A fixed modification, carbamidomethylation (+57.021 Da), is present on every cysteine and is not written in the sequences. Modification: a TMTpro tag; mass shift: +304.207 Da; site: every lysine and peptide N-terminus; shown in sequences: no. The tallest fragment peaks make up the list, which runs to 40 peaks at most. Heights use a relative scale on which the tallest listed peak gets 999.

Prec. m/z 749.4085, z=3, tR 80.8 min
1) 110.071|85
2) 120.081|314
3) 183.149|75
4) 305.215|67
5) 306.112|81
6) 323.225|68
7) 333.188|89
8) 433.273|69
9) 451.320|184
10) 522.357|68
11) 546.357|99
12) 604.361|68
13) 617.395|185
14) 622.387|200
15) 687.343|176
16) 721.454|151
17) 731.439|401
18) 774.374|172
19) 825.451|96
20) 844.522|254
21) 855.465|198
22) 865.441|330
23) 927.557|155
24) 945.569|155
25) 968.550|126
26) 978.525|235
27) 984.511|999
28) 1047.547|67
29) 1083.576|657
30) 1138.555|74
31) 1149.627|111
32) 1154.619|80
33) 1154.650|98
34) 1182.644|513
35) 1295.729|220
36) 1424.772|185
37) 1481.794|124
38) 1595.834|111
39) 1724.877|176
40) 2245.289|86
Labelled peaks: y3 at 333.188, y7 at 687.343, y8 at 774.374, y10 at 984.511, y12 at 1154.619, b1 at 433.273, b2 at 546.357, b3 at 617.395, b4 at 731.439, b5 at 844.522, b6 at 945.569, b8 at 1149.627, b6-18 at 927.557, int(TM(+15.99)G) at 306.112, whole tag at 305.215
Ranked matches:
- QLANITM(+15.99)GLPLSPAADSAR (99%)
Modifications: oxidation on M7
Chemical formula: C90[13C]7H165N25[15N]2O31S
Theoretical neutral mass: 2245.2061 Da
Protein match: WD repeat-containing protein 7 (Wdr7, Q9ERH3)
Protein positions: 1233-1251
Neutral mass: 2245.204 Da

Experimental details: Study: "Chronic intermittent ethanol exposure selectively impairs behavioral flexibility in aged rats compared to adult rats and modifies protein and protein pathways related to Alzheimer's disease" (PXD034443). The sample was taken from Rattus norvegicus. Sample details: material: hippocampus; time: aged (70 weeks old at start); tmt mix: ethanol gavage and water gavage rats; fraction: 14. Protease used: trypsin. MS/MS acquired on Q Exactive HF.